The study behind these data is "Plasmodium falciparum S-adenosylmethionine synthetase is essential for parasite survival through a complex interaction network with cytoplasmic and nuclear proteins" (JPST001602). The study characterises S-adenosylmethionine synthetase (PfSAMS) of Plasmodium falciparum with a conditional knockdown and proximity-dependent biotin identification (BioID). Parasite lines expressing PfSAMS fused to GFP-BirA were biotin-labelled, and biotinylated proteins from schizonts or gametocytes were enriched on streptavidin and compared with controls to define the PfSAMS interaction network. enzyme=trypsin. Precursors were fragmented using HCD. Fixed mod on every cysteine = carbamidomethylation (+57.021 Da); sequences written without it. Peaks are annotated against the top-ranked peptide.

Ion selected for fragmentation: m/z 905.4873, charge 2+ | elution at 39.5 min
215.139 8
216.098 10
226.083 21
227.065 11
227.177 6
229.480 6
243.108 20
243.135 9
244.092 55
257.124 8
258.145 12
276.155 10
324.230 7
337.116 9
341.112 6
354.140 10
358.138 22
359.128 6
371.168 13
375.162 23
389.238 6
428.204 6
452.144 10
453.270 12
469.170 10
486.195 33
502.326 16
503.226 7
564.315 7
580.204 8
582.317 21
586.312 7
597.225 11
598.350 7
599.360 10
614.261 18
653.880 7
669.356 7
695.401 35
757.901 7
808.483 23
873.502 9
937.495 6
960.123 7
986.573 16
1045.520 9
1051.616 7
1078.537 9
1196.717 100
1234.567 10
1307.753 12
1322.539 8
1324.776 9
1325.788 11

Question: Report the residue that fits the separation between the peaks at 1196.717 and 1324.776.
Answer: The spacing comes out at 128.059. That corresponds to glutamine (Q), residue mass 128.059.

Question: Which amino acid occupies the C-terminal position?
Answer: Lysine, symbol K.

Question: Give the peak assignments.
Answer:
215.139 internal-LE-CO
216.098 a2
226.083 b2-H2O
227.065 b2-NH3
227.177 internal-IL
243.108 internal-QN
243.135 internal-LE
244.092 b2
257.124 internal-QQ
258.145 y2-H2O
276.155 y2
324.230 internal-PIL
341.112 b3-NH3
358.138 b3
371.168 internal-QNQ
389.238 y3
453.270 internal-PILE
469.170 b4-NH3
486.195 b4
502.326 y4
582.317 internal-PILEE
597.225 b5-NH3
614.261 b5
653.880 y11-H2O++
695.401 internal-PILEEI
873.502 y7
986.573 y8
1196.717 y10
1307.753 y11-NH3
1324.776 y11
1325.788 y11 isotope

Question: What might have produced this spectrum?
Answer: DQNQQPILEEILIEK - 99%